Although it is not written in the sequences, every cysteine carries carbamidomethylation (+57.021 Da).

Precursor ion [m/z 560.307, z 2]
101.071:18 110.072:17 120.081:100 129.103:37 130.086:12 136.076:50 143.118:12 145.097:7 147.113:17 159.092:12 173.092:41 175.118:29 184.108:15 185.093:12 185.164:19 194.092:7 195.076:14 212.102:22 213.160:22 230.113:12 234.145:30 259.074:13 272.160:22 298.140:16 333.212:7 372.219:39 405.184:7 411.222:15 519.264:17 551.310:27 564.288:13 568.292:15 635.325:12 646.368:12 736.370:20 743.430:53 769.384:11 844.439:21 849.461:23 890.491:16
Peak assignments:
  147.113 y1+ +K
  234.145 y2+ +S
  333.212 y3+ +V
  743.430 y7+
  372.219 y7++
  890.491 y8+ +F
  230.113 b2+ +QT
  129.103 y1-H2O+
  130.086 y1-NH3+
  212.102 b2-H2O+
  769.384 b7-H2O+
  101.071 a1+
  185.164 int. LV-CO
  213.160 int. LV
  298.140 int. PAE
  411.222 int. PAEL
  120.081 F immonium
Proposed sequence: QTFPAELVSK
Assignment confidence: very strong
Also possible: none close
Theoretical neutral mass: 1118.5972 Da
Matched intensity: 52%
Bond coverage: 5 of 9
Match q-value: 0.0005
Organism: Mus musculus
Observed mass: 1118.599 Da

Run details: The sample derives from Mus musculus. Sample details: strain: E14 embryonic stem cells; material: nuclear extract; genotype: endogenous N-terminal FLAG-HA-tagged Kat6b; treatment: FLAG affinity purification, bait KAT6B; extract: anti-FLAG pull-down eluate, in-gel trypsin digest. Digest: trypsin. Acquisition: HCD on Orbitrap Fusion Lumos.